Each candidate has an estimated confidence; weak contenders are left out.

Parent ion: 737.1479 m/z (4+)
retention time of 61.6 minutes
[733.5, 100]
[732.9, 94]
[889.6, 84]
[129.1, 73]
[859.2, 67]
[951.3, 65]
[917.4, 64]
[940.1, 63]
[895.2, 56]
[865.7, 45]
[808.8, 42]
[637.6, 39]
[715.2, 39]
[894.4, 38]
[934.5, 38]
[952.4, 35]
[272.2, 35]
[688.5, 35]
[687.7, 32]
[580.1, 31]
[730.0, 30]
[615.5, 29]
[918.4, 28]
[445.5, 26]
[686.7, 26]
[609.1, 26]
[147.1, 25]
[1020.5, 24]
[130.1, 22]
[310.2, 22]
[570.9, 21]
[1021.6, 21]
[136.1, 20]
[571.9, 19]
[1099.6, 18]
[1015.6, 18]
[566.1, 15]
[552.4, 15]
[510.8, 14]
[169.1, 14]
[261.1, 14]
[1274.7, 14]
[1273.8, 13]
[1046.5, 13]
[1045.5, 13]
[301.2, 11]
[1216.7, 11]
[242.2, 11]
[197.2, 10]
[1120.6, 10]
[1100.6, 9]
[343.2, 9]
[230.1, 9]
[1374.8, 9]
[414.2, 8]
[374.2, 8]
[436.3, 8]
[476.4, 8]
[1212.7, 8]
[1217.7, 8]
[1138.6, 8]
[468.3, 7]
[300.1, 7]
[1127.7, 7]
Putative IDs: {"KGDSSAEELKLATQLTGPVMPIRNVYK": 0.99}
Modifications: none; Theoretical neutral mass: 2944.5692 Da; Matched intensity: 63%; Bonds covered: 15 of 26; Protein match: Large ribosomal subunit protein eL13 (Rpl13, P47963); Organism: Mus musculus; Observed mass: 2944.562 Da; Order taken from the database: G2-D3, S4-E8, T13-Q14, P18-V19, P21-V25
Peak assignments: precursor-18^4 at 732.9; y7 at 889.6; y1-18 at 129.1; y15^2 at 859.2; y17^2 at 951.3; b9 at 917.4; y26^3 at 940.1; b17^2 at 865.7; y14^2 or b23^3 at 808.8; y11^2 at 637.6; y19^3 at 715.2; y16^2 at 894.4; b11^2 at 580.1; b14^2 at 730.0; b12^2 at 615.5; b9 M+1 at 918.4; y7^2 at 445.5; b20^3 at 686.7; y10^2 at 609.1; y1 at 147.1; y8 at 1020.5; y2 at 310.2; imm. Y at 136.1; y8^2 at 510.8; b2-17 at 169.1; y11 at 1273.8; b10 at 1045.5; b3 at 301.2; y10 at 1216.7; y12 at 1374.8; y10 M+1 at 1217.7

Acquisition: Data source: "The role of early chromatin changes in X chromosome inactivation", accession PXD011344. The sample material stems from Mus musculus. Recorded for this sample: strain: TX1072 female embryonic stem cell line or derived clone; material: embryonic stem cell nuclear extract; extract: anti-FLAG immunoprecipitation, on-bead digest. Proteins were proteolysed with trypsin. These are HCD spectra acquired on Orbitrap Fusion. Fragments were measured at unit resolution, so match them within 0.5 m/z.